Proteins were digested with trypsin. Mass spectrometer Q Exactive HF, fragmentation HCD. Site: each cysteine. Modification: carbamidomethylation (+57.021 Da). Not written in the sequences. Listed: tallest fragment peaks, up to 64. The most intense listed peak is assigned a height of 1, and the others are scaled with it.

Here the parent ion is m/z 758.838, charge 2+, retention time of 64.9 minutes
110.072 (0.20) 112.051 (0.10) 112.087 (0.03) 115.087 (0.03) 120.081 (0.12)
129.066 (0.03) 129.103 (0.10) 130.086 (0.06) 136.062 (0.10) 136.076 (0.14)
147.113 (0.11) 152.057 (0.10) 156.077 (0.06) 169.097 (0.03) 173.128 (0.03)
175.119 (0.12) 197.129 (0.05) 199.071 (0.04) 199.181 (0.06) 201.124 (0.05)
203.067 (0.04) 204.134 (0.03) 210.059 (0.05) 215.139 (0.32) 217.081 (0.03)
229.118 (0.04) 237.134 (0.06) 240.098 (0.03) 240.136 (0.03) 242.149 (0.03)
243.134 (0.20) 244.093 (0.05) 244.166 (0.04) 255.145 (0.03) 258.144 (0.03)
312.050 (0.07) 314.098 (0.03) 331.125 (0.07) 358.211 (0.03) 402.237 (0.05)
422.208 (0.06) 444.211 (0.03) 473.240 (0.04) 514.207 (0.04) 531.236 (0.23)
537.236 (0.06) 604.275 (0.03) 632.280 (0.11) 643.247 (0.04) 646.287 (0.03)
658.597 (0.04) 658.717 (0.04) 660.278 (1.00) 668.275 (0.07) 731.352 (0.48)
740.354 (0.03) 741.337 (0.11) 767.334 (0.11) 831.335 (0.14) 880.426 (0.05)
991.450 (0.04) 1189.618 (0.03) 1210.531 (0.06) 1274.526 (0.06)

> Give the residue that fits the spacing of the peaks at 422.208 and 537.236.
The gap equals 115.028 and corresponds to aspartate (D), which has a residue mass of 115.027.

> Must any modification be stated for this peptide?
Yes, the following: oxidation on M10.

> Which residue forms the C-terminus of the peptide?
K = lysine.

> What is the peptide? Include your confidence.
LESDQIYMDM[+15.9949]QK 99%

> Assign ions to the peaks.
- y1 +K, 147.113
- y3 +M[+15.9949]Q, 422.208
- y4 +D, 537.236
- y5 +M, 668.275
- y6 +Y, 831.335
- y10, 1274.526
- b2 +LE, 243.134
- y1-H2O, 129.103
- y1-NH3, 130.086
- y2-NH3, 258.144
- y3-CH4SO, 358.211
- y5-CH4SO, 604.275
- y7-CH4SO, 880.426
- a2, 215.139
- internal-SDQ, 331.125
- internal-SDQI, 444.211
- imm. Y, 136.076

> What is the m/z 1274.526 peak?
The peak at m/z 1274.526 belongs to y10, i.e. the last 10 residues (SDQIYMDMQK), charge 1+.

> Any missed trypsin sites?
Zero missed sites.

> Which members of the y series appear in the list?
y1, y3, y4, y5, y6 and y10.